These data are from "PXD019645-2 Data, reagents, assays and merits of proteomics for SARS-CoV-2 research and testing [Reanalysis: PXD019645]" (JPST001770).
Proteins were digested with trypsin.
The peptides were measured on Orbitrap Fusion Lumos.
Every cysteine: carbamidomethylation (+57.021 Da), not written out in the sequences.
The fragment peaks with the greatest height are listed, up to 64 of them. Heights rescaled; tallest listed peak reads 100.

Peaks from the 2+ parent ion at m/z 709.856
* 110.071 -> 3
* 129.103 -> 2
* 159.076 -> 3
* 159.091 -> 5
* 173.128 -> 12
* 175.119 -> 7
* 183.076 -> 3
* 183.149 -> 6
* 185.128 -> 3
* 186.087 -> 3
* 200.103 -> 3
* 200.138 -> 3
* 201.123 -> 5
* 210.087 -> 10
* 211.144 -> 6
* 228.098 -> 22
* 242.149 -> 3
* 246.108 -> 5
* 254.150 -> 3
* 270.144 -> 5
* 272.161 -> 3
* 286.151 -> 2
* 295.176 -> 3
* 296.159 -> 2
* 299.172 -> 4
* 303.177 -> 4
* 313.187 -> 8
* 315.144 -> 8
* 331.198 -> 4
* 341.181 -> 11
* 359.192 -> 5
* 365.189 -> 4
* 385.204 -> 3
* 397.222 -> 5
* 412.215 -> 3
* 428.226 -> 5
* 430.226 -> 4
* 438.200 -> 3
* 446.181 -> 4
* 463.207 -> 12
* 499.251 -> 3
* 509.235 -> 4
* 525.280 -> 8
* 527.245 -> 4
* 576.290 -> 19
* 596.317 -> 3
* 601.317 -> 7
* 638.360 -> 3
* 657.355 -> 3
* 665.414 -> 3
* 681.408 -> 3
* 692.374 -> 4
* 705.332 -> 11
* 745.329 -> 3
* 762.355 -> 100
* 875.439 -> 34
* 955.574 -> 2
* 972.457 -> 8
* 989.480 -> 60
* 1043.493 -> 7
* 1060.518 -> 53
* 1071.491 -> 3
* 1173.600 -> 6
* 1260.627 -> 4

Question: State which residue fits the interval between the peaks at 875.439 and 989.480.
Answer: The spacing comes out at 114.041. That corresponds to asparagine (N), residue mass 114.043.

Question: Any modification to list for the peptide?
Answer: Negative.

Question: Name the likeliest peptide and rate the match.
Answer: ASSLANLGELCQR
Estimated confidence: 99%

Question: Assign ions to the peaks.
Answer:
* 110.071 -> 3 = n/a
* 129.103 -> 2 = n/a
* 159.076 -> 3 = b2
* 159.091 -> 5 = n/a
* 173.128 -> 12 = int SL-CO
* 175.119 -> 7 = y1
* 183.076 -> 3 = n/a
* 183.149 -> 6 = n/a
* 185.128 -> 3 = int LA
* 186.087 -> 3 = int AN
* 200.103 -> 3 = n/a
* 200.138 -> 3 = n/a
* 201.123 -> 5 = int SL
* 210.087 -> 10 = n/a
* 211.144 -> 6 = n/a
* 228.098 -> 22 = b3-H2O
* 242.149 -> 3 = n/a
* 246.108 -> 5 = b3
* 254.150 -> 3 = int SLA-H2O
* 270.144 -> 5 = n/a
* 272.161 -> 3 = int SLA
* 286.151 -> 2 = y2-NH3
* 295.176 -> 3 = n/a
* 296.159 -> 2 = n/a
* 299.172 -> 4 = int LAN
* 303.177 -> 4 = y2
* 313.187 -> 8 = n/a
* 315.144 -> 8 = n/a
* 331.198 -> 4 = a4
* 341.181 -> 11 = b4-H2O
* 359.192 -> 5 = b4
* 365.189 -> 4 = n/a
* 385.204 -> 3 = n/a
* 397.222 -> 5 = n/a
* 412.215 -> 3 = b5-H2O
* 428.226 -> 5 = n/a
* 430.226 -> 4 = b5
* 438.200 -> 3 = n/a
* 446.181 -> 4 = y3-NH3
* 463.207 -> 12 = y3
* 499.251 -> 3 = n/a
* 509.235 -> 4 = n/a
* 525.280 -> 8 = n/a
* 527.245 -> 4 = b6-NH3
* 576.290 -> 19 = y4
* 596.317 -> 3 = n/a
* 601.317 -> 7 = n/a
* 638.360 -> 3 = n/a
* 657.355 -> 3 = b7
* 665.414 -> 3 = n/a
* 681.408 -> 3 = n/a
* 692.374 -> 4 = n/a
* 705.332 -> 11 = y5
* 745.329 -> 3 = y6-NH3
* 762.355 -> 100 = y6
* 875.439 -> 34 = y7
* 955.574 -> 2 = n/a
* 972.457 -> 8 = y8-NH3
* 989.480 -> 60 = y8
* 1043.493 -> 7 = y9-NH3
* 1060.518 -> 53 = y9
* 1071.491 -> 3 = n/a
* 1173.600 -> 6 = y10
* 1260.627 -> 4 = y11

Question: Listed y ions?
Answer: y1, y2, y3, y4, y5, y6, y7, y8, y9, y10 and y11.

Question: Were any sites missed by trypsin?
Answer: None were missed.